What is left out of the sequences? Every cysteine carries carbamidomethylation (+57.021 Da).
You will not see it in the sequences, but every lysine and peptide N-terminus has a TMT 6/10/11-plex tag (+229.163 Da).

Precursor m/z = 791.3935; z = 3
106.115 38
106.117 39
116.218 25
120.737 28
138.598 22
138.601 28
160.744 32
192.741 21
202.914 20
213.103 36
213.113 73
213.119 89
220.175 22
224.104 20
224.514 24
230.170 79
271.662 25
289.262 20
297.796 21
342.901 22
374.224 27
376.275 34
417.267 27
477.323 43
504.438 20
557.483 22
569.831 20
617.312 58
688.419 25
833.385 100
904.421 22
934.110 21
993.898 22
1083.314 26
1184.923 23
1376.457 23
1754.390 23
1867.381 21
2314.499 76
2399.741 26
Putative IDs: {"SGAGDTDATLSGADATM[Oxidation]QTK": "90%"}
Modified residues: oxidation on M17
Elemental formula: C90[13C]8H164N24[15N]2O39S
Share of listed intensity explained: 31%
Bond coverage: 6 of 19
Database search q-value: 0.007
Organism: Drosophila melanogaster
Precursor neutral mass: 2371.159 Da
Order taken from the database: S1-G2, A3-D5, T6-D7, T9-Q18
Labelled peaks: {"230.170": "cleaved tag", "374.224": "b2", "376.275": "y1", "417.267": "a3", "477.323": "y2", "617.312": "b5", "688.419": "y4-CH4SO", "833.385": "b7", "904.421": "b8"}

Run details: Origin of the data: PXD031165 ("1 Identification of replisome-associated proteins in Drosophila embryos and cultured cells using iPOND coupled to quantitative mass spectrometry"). The sample was taken from Drosophila melanogaster. Sample conditions: material: whole embryos; time: 3-5 h after egg laying (post-MZT); extract: iPOND streptavidin pull-down of EdU-labelled nascent chromatin; multiplexed conditions: EdU pulse and thymidine chase replicates. Proteins were proteolysed with trypsin. Fragmentation | HCD.